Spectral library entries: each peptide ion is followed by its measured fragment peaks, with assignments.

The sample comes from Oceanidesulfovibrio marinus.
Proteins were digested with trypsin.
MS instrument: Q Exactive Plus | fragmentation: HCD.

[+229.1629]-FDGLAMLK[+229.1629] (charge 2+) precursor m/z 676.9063
102.055 [7] | 104.053 [9] (M immonium) | 110.071 [10] | 120.081 [23] (F immonium)
136.075 [54] | 159.091 [13] | 166.086 [6] | 169.221 [6]
175.119 [10] | 176.159 [7] | 201.123 [7] | 230.170 [100] (intact tag)
245.095 [6] | 247.107 [7] | 248.180 [18] | 263.070 [8]
349.244 [10] (a1) | 362.136 [10] | 376.275 [98] (y1) | 377.238 [17] (b1)
416.233 [26] | 433.297 [15] | 447.312 [6] | 458.281 [7]
473.328 [6] | 489.359 [22] (y2) | 492.264 [58] (b2) | 522.291 [7]
535.307 [6] | 544.296 [9] | 545.294 [16] | 546.381 [6]
547.342 [6] | 549.284 [7] (b3) | 554.290 [12] | 560.321 [7]
562.356 [24] | 563.302 [50] | 620.402 [14] (y3) | 630.365 [11]
634.376 [9] (a4) | 648.335 [10] | 648.394 [15] | 659.383 [7]
662.369 [17] (b4) | 667.898 [10] (p-H2O++) | 691.437 [19] (y4) | 701.405 [13]
720.930 [10] | 733.408 [18] (b5) | 783.402 [6] | 788.431 [8]
822.415 [14] | 823.421 [20] | 861.542 [37] (y6) | 864.444 [17] (b6)
976.572 [15] (y7) | 977.537 [11] (b7) | 990.493 [12] | 1069.518 [7]
1123.640 [11] | 1194.677 [14] | 1195.674 [40] | 1198.683 [29]
Reliability: 99%

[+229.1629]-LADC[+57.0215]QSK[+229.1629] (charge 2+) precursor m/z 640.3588
110.071 [3] | 159.133 [3] | 160.084 [9] | 160.093 [7]
160.210 [4] | 160.218 [4] | 173.149 [6] | 175.119 [13]
175.156 [6] | 176.159 [8] | 186.153 [3] | 188.159 [4]
221.018 [11] | 229.167 [4] | 230.170 [100] (intact tag) | 248.180 [8]
286.151 [3] | 289.206 [5] | 303.177 [48] | 315.258 [23] (a1)
316.161 [5] | 317.201 [7] | 321.665 [4] | 343.253 [46] (b1)
376.275 [22] (y1) | 382.153 [10] | 386.296 [4] (a2) | 402.217 [7]
414.290 [20] (b2) | 431.316 [4] | 432.302 [4] | 463.306 [14] (y2)
515.298 [11] | 521.796 [4] | 528.315 [3] | 529.271 [3]
529.318 [75] (b3) | 543.808 [3] | 557.853 [5] | 573.786 [10]
591.365 [6] (y3) | 603.998 [3] | 608.292 [8] | 618.846 [3]
625.352 [3] | 631.355 [15] (p-H2O++) | 631.850 [17] | 632.343 [9]
689.349 [6] (b4) | 745.357 [10] | 751.396 [52] (y4) | 817.407 [8] (b5)
866.424 [17] (y5) | 904.443 [6] (b6) | 922.453 [6] | 937.459 [37] (y6)
977.455 [8] | 1050.545 [13] | 1104.562 [4] | 1105.569 [6]
1107.570 [4] | 1121.583 [36] | 1122.584 [45] | 1124.590 [36]
Reliability: 99%

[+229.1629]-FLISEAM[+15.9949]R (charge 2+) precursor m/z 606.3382
100.087 [2] | 102.055 [1] (E immonium) | 104.053 [1] (M immonium) | 110.072 [5]
120.081 [6] (F immonium) | 136.076 [6] | 156.077 [5] | 158.092 [2] (y1-NH3)
159.092 [5] | 175.119 [8] (y1) | 220.450 [2] | 230.170 [10] (intact tag)
235.119 [6] | 241.129 [2] | 248.180 [6] | 253.129 [5]
276.166 [1] | 279.133 [1] | 303.177 [1] | 329.193 [3] (y3-CH4SO)
349.244 [2] (a1) | 376.275 [5] | 377.238 [4] (b1) | 393.192 [1] (y3)
447.312 [1] | 489.286 [1] | 490.323 [3] (b2) | 497.281 [2]
565.331 [1] | 573.836 [4] | 574.337 [100] (p-CH4SO++) | 597.331 [1] (p-H2O++)
597.787 [1] | 598.413 [1] | 598.824 [1] | 603.412 [2] (b3)
658.354 [2] (y6-CH4SO) | 690.440 [1] (b4) | 704.395 [1] | 725.881 [3]
726.376 [5] | 768.922 [2] | 771.433 [2] (y7-CH4SO) | 782.922 [2]
819.486 [3] (b5) | 890.518 [2] (b6) | 894.451 [1] | 918.501 [1]
989.541 [2] | 990.541 [2] | 993.551 [2]
Reliability: 99%

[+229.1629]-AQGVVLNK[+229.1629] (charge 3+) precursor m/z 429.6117
149.045 [14] | 167.055 [15] | 185.165 [1] | 221.349 [1]
225.042 [4] | 230.170 [3] (intact tag) | 324.986 [2] | 341.017 [14]
342.997 [3] | 359.028 [100] | 376.275 [3] (y1) | 414.291 [1]
473.292 [1] (y2-NH3) | 486.287 [5] (b3) | 490.318 [9] (y2) | 557.360 [2] (a4)
585.355 [8] (b4) | 603.402 [4] (y3) | 684.423 [4] (b5)
Reliability: 99%

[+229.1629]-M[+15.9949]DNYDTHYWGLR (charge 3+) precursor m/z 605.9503
110.071 [100] (H immonium) | 112.087 [5] (R-NH3 immonium) | 136.076 [42] (Y immonium) | 158.092 [9] (y1-NH3)
167.092 [5] | 175.119 [48] (y1) | 195.087 [8] | 211.118 [6] (int. TH-CO)
222.087 [4] | 230.170 [29] (intact tag) | 239.114 [25] (int. TH) | 248.180 [12]
301.129 [6] (int. HY) | 317.201 [5] | 326.182 [19] | 328.197 [5] (y3-NH3)
343.208 [7] | 344.212 [8] | 345.224 [21] (y3) | 351.730 [7]
374.222 [7] | 376.275 [25] | 391.721 [14] | 402.176 [7] (int. THY)
416.216 [27] (y6++) | 428.234 [10] (b2-CH4SO) | 432.228 [81] | 466.740 [21] (y7++)
489.359 [13] | 492.231 [5] (b2) | 506.737 [5] | 514.276 [5] (y4-NH3)
515.743 [7] (y8-NH3++) | 529.740 [10] | 531.303 [54] (y4) | 542.277 [13] (b3-CH4SO)
547.741 [5] | 549.292 [12] | 561.739 [6] (b7++) | 578.612 [11]
584.615 [41] (p-CH4SO+++) | 597.344 [6] | 599.996 [6] | 619.340 [4]
664.320 [10] | 677.343 [7] (y5-NH3) | 694.366 [80] (y5) | 705.340 [5] (b4-CH4SO)
719.411 [8] | 732.826 [5] | 756.406 [12] | 780.472 [68]
818.418 [4] | 820.366 [38] (b5-CH4SO) | 831.427 [18] (y6) | 869.491 [9]
884.365 [14] (b5) | 903.401 [6] | 921.406 [15] | 932.473 [8] (y7)
985.411 [12] (b6) | 1047.501 [5] (y8) | 1053.570 [7] | 1054.572 [11]
Reliability: 99%

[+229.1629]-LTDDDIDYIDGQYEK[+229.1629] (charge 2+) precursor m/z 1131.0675
113.052 [2] | 125.670 [12] | 125.676 [6] | 125.726 [13]
125.732 [7] | 125.782 [7] | 125.788 [3] | 136.075 [3] (Y immonium)
158.136 [2] | 175.156 [6] | 188.159 [3] | 220.914 [3]
220.924 [2] | 229.166 [2] | 230.170 [66] (intact tag) | 282.756 [3]
282.777 [2] | 282.881 [4] | 282.902 [2] | 315.259 [16] (a1)
343.253 [36] (b1) | 376.275 [54] (y1) | 400.275 [2] | 444.301 [12] (b2)
461.327 [2] | 462.312 [3] | 505.317 [20] (y2) | 559.328 [50] (b3)
577.340 [3] | 668.381 [22] (y3) | 674.355 [46] (b4) | 692.364 [3]
789.382 [56] (b5) | 796.441 [4] (y4) | 836.443 [3] | 853.460 [100] (y5)
902.465 [12] (b6) | 968.486 [22] (y6) | 1016.484 [2] | 1017.493 [60] (b7)
1052.501 [3] | 1081.571 [10] (y7) | 1109.053 [4] | 1113.558 [2]
1122.058 [21] (p-H2O++) | 1180.555 [13] (b8) | 1244.635 [36] (y8) | 1293.640 [10] (b9)
1359.663 [11] (y9) | 1408.666 [46] (b10) | 1465.693 [2] (b11) | 1472.744 [18] (y10)
1587.774 [13] (y11) | 1593.745 [6] (b12) | 1702.799 [11] (y12) | 1756.815 [3] (b13)
1817.824 [2] (y13) | 1885.852 [6] (b14) | 1918.859 [6] (y14) | 2031.954 [3]
2085.975 [2] | 2086.991 [4] | 2087.965 [3] | 2103.995 [17]
Reliability: 99%